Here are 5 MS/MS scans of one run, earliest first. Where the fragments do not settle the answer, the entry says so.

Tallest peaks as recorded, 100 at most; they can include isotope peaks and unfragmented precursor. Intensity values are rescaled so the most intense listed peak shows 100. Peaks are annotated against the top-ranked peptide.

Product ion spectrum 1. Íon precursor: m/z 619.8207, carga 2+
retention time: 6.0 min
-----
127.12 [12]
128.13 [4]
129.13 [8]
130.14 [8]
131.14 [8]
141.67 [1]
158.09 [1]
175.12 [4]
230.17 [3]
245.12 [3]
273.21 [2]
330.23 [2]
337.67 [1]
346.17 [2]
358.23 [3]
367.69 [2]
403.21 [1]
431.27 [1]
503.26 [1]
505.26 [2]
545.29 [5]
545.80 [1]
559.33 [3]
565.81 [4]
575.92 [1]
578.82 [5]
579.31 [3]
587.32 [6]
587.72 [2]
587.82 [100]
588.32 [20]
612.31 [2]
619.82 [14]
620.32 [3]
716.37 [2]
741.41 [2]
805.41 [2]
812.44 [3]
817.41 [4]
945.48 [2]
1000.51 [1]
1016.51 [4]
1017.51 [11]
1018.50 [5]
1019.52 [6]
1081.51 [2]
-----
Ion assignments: no ion series assigned
Assignment: unidentified
Neutral mass: 1237.627 Da

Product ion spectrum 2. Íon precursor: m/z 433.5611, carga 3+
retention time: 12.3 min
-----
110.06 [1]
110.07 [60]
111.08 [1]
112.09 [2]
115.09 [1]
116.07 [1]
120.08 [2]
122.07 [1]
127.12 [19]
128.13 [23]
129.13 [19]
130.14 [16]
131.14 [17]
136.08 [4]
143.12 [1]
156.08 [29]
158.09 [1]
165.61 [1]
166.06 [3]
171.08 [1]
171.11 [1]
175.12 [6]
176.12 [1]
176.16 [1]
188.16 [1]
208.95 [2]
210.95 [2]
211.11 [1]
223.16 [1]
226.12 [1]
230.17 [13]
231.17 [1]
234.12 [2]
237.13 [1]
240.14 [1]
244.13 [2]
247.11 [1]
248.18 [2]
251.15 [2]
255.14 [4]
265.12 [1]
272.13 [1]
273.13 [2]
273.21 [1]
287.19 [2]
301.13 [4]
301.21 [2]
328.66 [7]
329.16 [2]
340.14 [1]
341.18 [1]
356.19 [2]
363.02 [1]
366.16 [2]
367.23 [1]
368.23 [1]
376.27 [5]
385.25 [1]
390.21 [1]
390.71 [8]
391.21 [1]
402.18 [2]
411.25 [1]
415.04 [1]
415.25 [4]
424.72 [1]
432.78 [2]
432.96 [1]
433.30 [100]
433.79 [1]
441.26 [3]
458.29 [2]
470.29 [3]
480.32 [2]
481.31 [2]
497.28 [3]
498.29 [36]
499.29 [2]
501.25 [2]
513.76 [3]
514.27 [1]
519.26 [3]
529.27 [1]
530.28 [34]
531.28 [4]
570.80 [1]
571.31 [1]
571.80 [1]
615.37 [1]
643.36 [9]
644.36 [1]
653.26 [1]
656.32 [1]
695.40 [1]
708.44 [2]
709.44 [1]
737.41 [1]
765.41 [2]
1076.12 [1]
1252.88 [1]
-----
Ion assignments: no ion series assigned
Assignment: no reliable match
Neutral mass: 1297.661 Da

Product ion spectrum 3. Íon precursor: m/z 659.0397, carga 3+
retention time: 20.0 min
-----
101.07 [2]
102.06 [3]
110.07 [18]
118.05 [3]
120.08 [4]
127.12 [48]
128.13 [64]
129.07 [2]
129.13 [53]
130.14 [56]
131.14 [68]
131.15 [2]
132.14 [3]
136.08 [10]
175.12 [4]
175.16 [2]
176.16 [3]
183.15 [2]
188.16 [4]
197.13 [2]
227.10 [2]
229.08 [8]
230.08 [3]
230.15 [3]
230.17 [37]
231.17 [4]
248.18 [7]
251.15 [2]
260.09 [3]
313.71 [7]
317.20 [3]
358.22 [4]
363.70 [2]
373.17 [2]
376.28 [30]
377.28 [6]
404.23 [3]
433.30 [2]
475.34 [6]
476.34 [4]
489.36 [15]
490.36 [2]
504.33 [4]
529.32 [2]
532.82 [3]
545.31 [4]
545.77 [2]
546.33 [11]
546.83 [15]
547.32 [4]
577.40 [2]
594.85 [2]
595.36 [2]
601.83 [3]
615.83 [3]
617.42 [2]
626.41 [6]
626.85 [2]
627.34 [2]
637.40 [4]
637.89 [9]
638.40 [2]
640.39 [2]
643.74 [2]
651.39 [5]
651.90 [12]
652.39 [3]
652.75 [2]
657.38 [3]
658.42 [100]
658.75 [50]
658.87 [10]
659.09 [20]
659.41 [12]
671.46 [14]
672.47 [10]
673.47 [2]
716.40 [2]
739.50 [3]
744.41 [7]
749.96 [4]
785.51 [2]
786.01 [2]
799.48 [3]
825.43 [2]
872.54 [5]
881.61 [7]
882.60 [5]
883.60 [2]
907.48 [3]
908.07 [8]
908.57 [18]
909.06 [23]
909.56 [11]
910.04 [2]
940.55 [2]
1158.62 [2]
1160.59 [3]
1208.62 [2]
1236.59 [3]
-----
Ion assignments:
376.28,y1 +K(tmt)
489.36,y2 +I
626.41,y3 +H
313.71,y3++
739.50,y4 +L
529.32,b3 +(tmt)-GIE
657.38,b4 +Q
744.41,b5 +S
101.07,immonium Q
102.06,immonium E
110.07,immonium H
136.08,immonium Y
230.17,tag ion
127.12,tag reporter
128.13,tag reporter
129.13,tag reporter
130.14,tag reporter
131.14,tag reporter
131.15,tag reporter
132.14,tag reporter iso1
231.17,tag ion iso1
377.28,y1 iso1
490.36,y2 iso1
Assignment: (tmt)-GIEQSYNSGALHIK(tmt), 95%
Formula: C82[13C]8H145N21[15N]2O26; Precursor mass error: +1.6 ppm; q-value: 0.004; Neutral mass: 1974.097 Da; Order taken from the database: G1-E3, Y6-A10

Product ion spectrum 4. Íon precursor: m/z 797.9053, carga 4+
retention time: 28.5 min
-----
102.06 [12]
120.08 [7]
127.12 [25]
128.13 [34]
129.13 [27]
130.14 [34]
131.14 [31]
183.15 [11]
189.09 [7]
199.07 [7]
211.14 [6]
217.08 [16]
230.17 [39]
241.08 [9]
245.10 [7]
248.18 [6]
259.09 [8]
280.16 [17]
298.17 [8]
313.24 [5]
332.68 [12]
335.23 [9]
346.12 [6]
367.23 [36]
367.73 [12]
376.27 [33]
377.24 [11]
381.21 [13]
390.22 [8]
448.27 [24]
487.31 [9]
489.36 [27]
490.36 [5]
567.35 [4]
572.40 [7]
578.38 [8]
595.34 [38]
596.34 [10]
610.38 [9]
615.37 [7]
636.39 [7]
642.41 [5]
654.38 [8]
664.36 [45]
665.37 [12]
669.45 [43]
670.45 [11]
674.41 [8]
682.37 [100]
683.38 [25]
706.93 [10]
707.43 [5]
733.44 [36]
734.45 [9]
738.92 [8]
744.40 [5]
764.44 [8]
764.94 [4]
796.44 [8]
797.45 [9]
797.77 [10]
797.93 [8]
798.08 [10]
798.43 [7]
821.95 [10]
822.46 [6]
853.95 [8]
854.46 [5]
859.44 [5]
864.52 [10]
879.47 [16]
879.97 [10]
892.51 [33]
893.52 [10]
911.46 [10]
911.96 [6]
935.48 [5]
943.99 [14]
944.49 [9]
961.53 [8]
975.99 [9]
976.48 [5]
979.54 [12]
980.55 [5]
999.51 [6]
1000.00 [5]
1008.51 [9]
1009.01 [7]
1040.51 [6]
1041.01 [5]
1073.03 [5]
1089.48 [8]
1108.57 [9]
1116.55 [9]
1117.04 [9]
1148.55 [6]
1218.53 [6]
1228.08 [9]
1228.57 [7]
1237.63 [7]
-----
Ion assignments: no ion series assigned
Assignment: no confident match
Neutral mass: 3187.592 Da

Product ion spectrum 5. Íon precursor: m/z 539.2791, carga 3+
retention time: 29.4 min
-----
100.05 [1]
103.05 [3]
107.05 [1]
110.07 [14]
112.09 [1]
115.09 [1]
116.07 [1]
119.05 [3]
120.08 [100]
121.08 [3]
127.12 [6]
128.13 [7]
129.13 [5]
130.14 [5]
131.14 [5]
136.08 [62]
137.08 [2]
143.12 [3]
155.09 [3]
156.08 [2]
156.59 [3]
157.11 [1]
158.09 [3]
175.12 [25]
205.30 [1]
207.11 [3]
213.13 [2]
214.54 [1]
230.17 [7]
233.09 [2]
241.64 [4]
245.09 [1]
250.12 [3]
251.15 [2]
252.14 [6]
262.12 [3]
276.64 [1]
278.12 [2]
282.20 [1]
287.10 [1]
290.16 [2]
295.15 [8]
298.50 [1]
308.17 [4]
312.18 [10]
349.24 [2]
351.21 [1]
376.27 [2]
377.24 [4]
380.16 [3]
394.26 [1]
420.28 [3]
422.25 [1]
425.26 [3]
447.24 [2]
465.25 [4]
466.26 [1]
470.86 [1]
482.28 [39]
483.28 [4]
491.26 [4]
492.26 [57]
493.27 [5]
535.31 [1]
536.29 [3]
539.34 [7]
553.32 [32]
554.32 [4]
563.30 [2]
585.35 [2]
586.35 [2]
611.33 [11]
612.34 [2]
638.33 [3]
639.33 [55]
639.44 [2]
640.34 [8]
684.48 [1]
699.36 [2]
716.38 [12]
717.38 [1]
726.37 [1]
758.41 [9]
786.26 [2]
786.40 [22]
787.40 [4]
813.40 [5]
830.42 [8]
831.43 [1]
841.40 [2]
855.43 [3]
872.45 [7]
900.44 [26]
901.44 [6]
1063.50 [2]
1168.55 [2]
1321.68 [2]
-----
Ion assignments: no ion series assigned
Assignment: no confident match
Neutral mass: 1614.815 Da

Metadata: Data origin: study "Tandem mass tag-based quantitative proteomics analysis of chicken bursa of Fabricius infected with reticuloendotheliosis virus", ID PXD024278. The sample was prepared from Gallus gallus. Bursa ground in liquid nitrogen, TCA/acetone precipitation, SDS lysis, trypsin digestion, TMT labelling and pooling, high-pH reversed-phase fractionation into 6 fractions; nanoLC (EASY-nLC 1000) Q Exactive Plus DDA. Experimental condition: strain: specific-pathogen-free chicken; material: bursa of Fabricius; fraction: 5. Digestion protease: trypsin. The spectra come from Q Exactive Plus, and fragmentation was by HCD.